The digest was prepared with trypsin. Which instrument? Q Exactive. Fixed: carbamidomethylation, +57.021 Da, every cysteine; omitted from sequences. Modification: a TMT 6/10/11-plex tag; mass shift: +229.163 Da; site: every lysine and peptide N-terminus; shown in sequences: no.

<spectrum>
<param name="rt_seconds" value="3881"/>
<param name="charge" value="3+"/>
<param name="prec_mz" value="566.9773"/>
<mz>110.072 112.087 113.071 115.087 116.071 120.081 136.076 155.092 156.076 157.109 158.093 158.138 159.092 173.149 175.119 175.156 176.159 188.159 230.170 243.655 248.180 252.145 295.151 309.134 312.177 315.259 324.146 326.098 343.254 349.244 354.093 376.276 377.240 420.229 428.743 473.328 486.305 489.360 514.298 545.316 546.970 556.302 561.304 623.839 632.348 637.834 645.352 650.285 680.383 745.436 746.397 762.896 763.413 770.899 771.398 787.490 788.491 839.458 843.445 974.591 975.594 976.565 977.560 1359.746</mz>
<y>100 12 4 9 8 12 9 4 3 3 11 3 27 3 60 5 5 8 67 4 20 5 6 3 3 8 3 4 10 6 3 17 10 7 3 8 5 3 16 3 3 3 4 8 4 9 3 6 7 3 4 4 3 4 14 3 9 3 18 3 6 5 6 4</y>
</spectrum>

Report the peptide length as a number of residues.
11 residues in total.

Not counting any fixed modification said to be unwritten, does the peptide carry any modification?
Modifications to report: none.

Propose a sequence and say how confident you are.
FHWRPTGYIHR, probability 99%

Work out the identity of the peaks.
110.072 → imm H
230.170 → cleaved tag
175.119 → y1
159.092 → imm W
843.445 → y7
514.298 → b2
120.081 → imm F
112.087 → imm R-NH3
158.093 → y1-NH3
377.240 → b1
136.076 → imm Y
637.834 → b8++
420.229 → b4-NH3++
295.151 → y2-NH3
349.244 → a1
486.305 → a2
746.397 → y6
762.896 → b10++
561.304 → parent-NH3+++
312.177 → y2
428.743 → b4++
645.352 → y5
556.302 → b7++
157.109 → y1-H2O
839.458 → b4-NH3
324.146 → internal HW

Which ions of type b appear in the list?
b1, b2, b4, b7, b8 and b10.

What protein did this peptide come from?
Histidine-rich glycoprotein (Fragments) (HRG, P33433), residues 321 to 331.